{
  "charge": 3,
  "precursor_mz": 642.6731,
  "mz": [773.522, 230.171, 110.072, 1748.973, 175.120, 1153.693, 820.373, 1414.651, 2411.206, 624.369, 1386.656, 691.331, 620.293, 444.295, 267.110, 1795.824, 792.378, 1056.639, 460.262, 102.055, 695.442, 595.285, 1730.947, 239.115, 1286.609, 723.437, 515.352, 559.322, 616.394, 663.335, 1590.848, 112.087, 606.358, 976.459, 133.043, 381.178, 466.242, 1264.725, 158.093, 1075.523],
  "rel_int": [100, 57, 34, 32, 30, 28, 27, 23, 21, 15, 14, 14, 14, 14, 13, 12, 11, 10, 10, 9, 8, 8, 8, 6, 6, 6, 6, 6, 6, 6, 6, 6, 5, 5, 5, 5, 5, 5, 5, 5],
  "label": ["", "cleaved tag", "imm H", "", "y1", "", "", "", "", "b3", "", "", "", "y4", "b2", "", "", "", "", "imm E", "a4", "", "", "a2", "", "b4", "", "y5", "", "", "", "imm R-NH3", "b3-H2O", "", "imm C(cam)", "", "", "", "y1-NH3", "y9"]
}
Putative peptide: HEK(tmt)VQENC(cam)IDLVGR
Confidence in the match: 0.99
Could also be: none
Chemical formula: C78[13C]4H137N24[15N]O26S | Stretches of unproven order: H1-E2, E6-I9, L11-G13

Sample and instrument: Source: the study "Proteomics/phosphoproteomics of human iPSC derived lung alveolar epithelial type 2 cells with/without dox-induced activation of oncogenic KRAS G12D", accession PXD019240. The biological material was derived from Homo sapiens. Experimental condition: strain: iPSC line with NKX2-1 GFP and SFTPC tdTomato reporters; material: iPSC-derived alveolar epithelial type 2 cells; genotype: doxycycline-inducible KRAS G12D in AAVS1; extract: whole proteome; tmt mix: doxycycline vs vehicle. Enzyme used for proteolysis: trypsin. The measurements were made on Q Exactive HF-X. Peaks come from MaxQuant's processed lists, in which most multiply charged fragments are given as 1+.